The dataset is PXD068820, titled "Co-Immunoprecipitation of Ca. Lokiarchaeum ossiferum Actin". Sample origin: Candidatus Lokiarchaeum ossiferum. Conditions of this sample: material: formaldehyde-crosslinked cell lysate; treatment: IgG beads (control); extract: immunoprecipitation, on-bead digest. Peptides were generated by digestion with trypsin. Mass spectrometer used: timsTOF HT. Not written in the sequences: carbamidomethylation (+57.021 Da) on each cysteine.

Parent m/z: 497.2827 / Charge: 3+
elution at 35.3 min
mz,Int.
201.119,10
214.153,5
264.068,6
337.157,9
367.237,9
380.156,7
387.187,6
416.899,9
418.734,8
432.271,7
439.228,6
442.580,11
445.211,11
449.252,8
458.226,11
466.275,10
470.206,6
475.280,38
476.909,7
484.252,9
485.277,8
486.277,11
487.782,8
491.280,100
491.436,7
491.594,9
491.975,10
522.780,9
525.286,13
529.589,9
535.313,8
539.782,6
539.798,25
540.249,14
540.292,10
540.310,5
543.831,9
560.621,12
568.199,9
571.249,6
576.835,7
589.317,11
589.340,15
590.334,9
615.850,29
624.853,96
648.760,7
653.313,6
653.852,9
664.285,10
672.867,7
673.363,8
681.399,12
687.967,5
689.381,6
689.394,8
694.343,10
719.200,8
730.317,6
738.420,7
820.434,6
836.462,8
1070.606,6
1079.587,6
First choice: QLAVEIFKREEK (99%)
Calculated monoisotopic mass: 1488.8300 Da; Stretches of unproven order: K8-K12
Assigned peaks: [(689.39, "y5"), (836.46, "y6 +F"), (418.73, "y6 2+"), (475.28, "y7 2+ +I"), (539.80, "y8 2+ +E"), (589.34, "y9 2+ +V"), (624.85, "y10 2+ +A"), (681.40, "y11 2+ +L"), (387.19, "y3-H2O"), (466.28, "y7-H2O 2+"), (615.85, "y10-H2O 2+"), (214.15, "a2"), (491.28, "precursor-H2O 3+"), (432.27, "internal FKR")]